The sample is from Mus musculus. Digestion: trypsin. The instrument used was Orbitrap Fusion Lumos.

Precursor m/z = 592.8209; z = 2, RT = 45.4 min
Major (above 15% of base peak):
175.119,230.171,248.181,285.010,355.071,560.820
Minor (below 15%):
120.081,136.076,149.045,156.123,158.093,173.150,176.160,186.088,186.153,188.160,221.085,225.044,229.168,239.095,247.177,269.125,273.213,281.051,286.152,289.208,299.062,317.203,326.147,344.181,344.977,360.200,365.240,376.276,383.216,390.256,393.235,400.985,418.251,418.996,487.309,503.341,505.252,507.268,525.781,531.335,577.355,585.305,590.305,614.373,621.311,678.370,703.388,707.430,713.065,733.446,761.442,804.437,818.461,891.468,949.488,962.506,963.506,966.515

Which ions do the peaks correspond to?
175.119: y1, 360.200: y3, 507.268: y4, 317.203: b1, 418.251: b2, 531.335: b3, 678.370: b4, 158.093: y1-NH3, 286.152: y2-NH3, 590.305: y5-CH4SO, 703.388: y6-CH4SO, 804.437: y7-CH4SO, 614.373: b4-CH4SO, 761.442: b5-CH4SO, 818.461: b6-CH4SO, 289.208: a1, 390.256: a2, 503.341: a3, 560.820: precursor-CH4SO^2+, 120.081: imm. F, 230.171: whole tag

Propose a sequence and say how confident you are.
[TMT6plex]-STLM[Oxidation]FGQR
Posterior probability: 99%

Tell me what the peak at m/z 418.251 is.
m/z 418.251 = b2; the first 2 residues (ST), charge 1+.

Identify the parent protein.
Kinesin heavy chain isoform 5A (Kif5a, P33175), residues 316 to 323; it is shared, with other genes numbering 5.

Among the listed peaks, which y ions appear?
y1, y3 and y4.